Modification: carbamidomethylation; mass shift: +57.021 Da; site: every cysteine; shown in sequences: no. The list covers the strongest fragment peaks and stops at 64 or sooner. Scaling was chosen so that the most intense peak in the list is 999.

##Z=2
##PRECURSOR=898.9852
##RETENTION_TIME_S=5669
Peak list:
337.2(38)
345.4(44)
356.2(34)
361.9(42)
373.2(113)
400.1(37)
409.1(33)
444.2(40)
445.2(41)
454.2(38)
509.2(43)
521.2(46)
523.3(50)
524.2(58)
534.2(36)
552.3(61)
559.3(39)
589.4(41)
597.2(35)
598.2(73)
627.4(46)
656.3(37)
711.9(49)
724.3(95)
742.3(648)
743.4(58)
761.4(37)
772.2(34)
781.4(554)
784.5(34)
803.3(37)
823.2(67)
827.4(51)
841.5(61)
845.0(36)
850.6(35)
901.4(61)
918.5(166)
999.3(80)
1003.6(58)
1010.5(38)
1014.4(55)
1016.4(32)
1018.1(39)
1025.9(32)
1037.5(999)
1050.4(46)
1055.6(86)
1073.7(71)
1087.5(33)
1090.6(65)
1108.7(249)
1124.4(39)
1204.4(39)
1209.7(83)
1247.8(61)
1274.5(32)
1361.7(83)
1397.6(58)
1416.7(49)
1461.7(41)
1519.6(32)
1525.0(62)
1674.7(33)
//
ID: TIGQSTTAPVVPNADAVR [0.90]
Mods: none; Mass error: +7.2 ppm; Share of listed intensity explained: 45%; Backbone bonds with an ion: 7 of 17; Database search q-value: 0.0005; Measured neutral mass: 1795.956 Da
Peak labels: y10 (1037.5); y7 (742.3); y11 (1108.7); y7-H2O (724.3); b11 (1055.6); y12 (1209.7); y11-H2O (1090.6); y8 (841.5); y14 (1397.6); y6-H2O (627.4); y3 (345.4); b4 (400.1)

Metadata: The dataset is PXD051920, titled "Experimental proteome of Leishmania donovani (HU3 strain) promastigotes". Taxon: Leishmania donovani. Experimental condition: strain: HU3; material: promastigote cells; time: mid-logarithmic growth phase; medium: RPMI with 10% fetal bovine serum and hemin. The protein sample was treated with trypsin for digestion. Measurements were performed with LTQ Orbitrap Velos as the instrument. Low-resolution MS/MS; allow 0.5 m/z on fragment masses.